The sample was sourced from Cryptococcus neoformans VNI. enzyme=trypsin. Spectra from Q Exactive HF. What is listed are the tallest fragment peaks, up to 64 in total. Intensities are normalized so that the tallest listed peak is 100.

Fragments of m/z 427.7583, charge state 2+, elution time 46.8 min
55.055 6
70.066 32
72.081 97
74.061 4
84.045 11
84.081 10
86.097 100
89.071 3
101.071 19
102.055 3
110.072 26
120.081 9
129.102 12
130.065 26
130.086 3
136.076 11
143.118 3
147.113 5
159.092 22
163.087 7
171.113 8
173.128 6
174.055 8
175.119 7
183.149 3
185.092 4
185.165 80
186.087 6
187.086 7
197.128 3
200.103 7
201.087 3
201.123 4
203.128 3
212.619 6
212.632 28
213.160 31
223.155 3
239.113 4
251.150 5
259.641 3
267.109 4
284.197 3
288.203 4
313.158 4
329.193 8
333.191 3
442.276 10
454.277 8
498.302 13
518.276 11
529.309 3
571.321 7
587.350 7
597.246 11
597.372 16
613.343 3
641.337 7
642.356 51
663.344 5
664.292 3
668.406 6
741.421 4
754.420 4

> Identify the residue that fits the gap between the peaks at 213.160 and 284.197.
Gap 71.037: alanine (A), residue mass 71.037.

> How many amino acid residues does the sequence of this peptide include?
Its length is 8 residues.

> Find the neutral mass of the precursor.
853.502 Da, obtained as 2 × (m/z − 1.00728).

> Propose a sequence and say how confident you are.
LVAELGPR
Match confidence: 99%

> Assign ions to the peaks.
mz,ion
175.119,y1
329.193,y3
442.276,y4
571.321,y5
642.356,y6
741.421,y7
213.160,b2
284.197,b3
185.165,a2
143.118,int VA-CO
171.113,int VA
201.087,int AE
70.066,immonium P
72.081,immonium V
84.045,immonium E-H2O
86.097,immonium L/I
102.055,immonium E

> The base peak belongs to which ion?
m/z 86.097 = immonium L/I; the immonium ion of leucine or isoleucine.

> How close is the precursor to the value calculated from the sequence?
Theoretical m/z 427.7584; mass error -0.1 ppm.

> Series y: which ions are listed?
y1, y3, y4, y5, y6 and y7.